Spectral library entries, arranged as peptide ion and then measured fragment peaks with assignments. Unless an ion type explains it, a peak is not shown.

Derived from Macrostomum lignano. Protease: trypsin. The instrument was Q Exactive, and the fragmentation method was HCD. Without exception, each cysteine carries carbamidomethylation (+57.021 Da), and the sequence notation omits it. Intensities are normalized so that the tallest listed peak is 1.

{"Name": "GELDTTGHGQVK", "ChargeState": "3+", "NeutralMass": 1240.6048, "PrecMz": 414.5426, "peaks": {"101.072": [0.15, "imm Q"], "102.055": [0.37, "imm E"], "110.072": [0.33, "imm H"], "129.102": [1.00, "y1-H2O+"], "130.086": [0.30, "y1-NH3+"], "147.113": [0.33, "y1+"], "159.077": [0.71, "a2+"], "187.071": [0.35, "b2+"], "246.182": [0.09, "y2+"], "284.664": [0.12, "y5++"], "313.173": [0.08, "y6++"], "363.699": [0.12, "y7++"], "431.262": [0.21, "y4+"], "462.731": [0.08, "y9-H2O++"], "471.736": [0.18, "y9++"], "568.321": [0.15, "y5+"], "625.342": [0.25, "y6+"], "726.390": [0.18, "y7+"], "827.438": [0.10, "y8+"], "942.465": [0.09, "y9+"]}}
P(correct): 99%

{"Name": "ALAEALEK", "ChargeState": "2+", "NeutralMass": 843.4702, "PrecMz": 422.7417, "peaks": {"102.056": [0.06, "imm E"], "129.102": [0.40, "y1-H2O+"], "130.086": [0.15, "y1-NH3+"], "147.113": [0.16, "y1+"], "157.134": [1.00, "a2+"], "185.129": [0.27, "b2+"], "256.165": [0.03, "b3+"], "258.145": [0.17, "y2-H2O+"], "272.124": [0.31, "internal AEA"], "276.155": [0.15, "y2+"], "314.171": [0.06, "internal LAE"], "357.213": [0.04, "a4+"], "385.209": [0.07, "b4+"], "389.238": [0.08, "y3+"], "460.277": [0.11, "y4+"], "589.319": [0.06, "y5+"], "660.357": [0.21, "y6+"]}}
P(correct): 99%